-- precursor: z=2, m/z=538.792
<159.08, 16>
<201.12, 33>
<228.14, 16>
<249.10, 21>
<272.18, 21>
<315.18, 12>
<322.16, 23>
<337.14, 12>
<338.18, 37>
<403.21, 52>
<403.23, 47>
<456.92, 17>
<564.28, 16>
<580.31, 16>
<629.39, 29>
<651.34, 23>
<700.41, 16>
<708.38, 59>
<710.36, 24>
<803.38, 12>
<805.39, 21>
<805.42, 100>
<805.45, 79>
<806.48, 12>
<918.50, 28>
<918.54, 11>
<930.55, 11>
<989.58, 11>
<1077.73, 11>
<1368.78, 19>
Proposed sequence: SALPGALEYR (prob. 0.99)
Explained intensity: 41% | Cleavages seen: 6 of 9 | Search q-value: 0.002
Fragment annotation:
b2	159.08
y2	338.18
y7 2+	403.21
y4	580.31
y5	651.34
y6	708.38
y7	805.42
y8	918.50

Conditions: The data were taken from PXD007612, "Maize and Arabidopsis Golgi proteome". The study's record names Arabidopsis thaliana and Zea mays. Protein digestion was performed with trypsin. Analysis was carried out on TripleTOF 5600.